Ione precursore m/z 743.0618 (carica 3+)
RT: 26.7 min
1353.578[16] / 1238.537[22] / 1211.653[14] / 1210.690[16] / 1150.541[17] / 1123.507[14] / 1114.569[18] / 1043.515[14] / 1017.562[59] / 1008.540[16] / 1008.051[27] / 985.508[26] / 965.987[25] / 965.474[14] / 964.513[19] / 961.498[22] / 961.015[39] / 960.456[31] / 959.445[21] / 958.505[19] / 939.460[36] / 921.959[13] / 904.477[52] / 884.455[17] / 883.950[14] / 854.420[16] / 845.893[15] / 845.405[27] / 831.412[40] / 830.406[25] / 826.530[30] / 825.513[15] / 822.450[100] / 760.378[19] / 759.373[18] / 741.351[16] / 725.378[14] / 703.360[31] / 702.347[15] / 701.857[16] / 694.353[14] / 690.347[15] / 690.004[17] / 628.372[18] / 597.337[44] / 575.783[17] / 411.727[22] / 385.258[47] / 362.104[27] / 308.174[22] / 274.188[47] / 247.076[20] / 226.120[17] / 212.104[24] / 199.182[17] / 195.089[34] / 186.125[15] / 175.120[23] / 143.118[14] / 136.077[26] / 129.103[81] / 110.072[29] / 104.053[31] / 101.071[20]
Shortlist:
1. TAQWDKELAAKYPQPDPLR [0.90]
Modified residues: none; Molecular formula: C101H155N27O30; Theoretical neutral mass: 2226.1433 Da; Precursor mass error: +9.1 ppm; Backbone bonds with an ion: 7 of 18; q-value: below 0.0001; Stretches of unproven order: T1-A9, P13-Q14, P15-D16, P17-L18
Peaks accounted for:
175.120 → y1
385.258 → y3
597.337 → y5
822.450 → y7
411.727 → y7++
985.508 → y8
1043.515 → b9
1114.569 → b10
703.360 → b12++
921.959 → b16++
694.353 → b12-H2O++
101.071 → imm Q
136.077 → imm Y
Probably co-isolated: MDDYEAYNFSTK [z=2] - b2 247.076, b3 362.104, y6 759.373, y7 830.406, y8 959.445

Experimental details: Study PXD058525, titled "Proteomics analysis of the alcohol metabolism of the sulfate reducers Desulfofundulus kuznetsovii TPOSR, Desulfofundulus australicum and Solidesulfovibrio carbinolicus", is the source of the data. Sample conditions: material: cells; genotype: wild type; treatment: electron donor: methanol; dose: 20 mM; medium: sulfate basal medium with cobalt and vitamin B12; time: mid-exponential phase. Cleavage enzyme: trypsin. Acquired on Orbitrap Exploris 480 with HCD.